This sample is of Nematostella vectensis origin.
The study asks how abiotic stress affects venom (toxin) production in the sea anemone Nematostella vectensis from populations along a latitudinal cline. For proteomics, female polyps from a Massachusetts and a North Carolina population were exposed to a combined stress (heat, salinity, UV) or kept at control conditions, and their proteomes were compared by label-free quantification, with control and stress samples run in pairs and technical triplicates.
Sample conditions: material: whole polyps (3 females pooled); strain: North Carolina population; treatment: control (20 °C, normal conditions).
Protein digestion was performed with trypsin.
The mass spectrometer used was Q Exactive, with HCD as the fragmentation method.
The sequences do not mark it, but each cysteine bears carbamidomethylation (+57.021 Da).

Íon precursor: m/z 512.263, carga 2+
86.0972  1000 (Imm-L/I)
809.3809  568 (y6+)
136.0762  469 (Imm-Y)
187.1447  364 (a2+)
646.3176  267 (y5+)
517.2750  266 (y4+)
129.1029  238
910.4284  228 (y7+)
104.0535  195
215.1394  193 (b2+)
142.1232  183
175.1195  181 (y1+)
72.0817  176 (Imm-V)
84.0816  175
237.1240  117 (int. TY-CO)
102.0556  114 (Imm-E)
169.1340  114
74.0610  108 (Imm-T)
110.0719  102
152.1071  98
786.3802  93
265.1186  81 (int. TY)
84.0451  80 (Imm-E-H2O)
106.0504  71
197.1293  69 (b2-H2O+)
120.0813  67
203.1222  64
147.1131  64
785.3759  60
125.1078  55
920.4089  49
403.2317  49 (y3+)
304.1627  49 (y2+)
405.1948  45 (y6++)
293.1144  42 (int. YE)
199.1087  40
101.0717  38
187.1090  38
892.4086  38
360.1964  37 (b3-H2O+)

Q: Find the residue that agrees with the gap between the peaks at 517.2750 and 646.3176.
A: The step is 129.0426; glutamate (E) has residue mass 129.0426 and matches it.

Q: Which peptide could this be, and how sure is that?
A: LTYENVER [near certain, 99%]